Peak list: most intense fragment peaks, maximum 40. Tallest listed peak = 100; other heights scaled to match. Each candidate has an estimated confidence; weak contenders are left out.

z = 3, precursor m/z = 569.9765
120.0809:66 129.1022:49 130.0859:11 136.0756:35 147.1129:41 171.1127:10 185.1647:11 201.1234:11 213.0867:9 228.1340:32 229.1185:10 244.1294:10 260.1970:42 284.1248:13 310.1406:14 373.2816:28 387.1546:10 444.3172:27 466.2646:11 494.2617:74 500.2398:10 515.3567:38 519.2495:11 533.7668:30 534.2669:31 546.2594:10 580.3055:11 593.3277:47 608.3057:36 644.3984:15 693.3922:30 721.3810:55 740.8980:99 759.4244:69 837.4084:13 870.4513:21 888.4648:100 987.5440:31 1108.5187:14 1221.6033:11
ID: GGLPPDALVEDEAAILK [secure, 99%]
PTMs: none | Formula: C76H126N18O26 | Monoisotopic mass: 1706.9091 Da | Error: -0.8 ppm | Matched intensity: 78% | Backbone bonds with an ion: 11 of 16 | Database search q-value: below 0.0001 | Protein: Amidohydrolase (Pden_3916, A1B8Y8) | Protein's organism: Paracoccus denitrificans | Observed mass: 1706.908 Da
Fragment ions: 147.1129 [y(1) +K], 260.1970 [y(2) +L], 373.2816 [y(3) +I], 444.3172 [y(4) +A], 515.3567 [y(5) +A], 644.3984 [y(6) +E], 759.4244 [y(7) +D], 888.4648 [y(8) +E], 987.5440 [y(9) +V], 740.8980 [y(14)²⁺], 228.1340 [b(3) +GGL], 608.3057 [b(7)], 721.3810 [b(8) +L], 129.1022 [y(1)-H2O], 130.0859 [y(1)-NH3], 870.4513 [y(8)-H2O], 519.2495 [b(6)-H2O], 580.3055 [a(7)], 693.3922 [a(8)], 171.1127 [int(GL)], 201.1234 [int(VE-CO)], 213.0867 [int(PD)], 229.1185 [int(VE)], 284.1248 [int(PDA)], 310.1406 [int(PPD)], 494.2617 [int(PPDAL)], 593.3277 [int(PPDALV)]

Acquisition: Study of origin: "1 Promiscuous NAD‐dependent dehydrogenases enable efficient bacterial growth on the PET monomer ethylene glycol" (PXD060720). The sample is from Paracoccus denitrificans SD1. Sample conditions: material: cells. Protease for the digest: trypsin. The measurements used Orbitrap Exploris 480 as the mass spectrometer and HCD for fragmentation.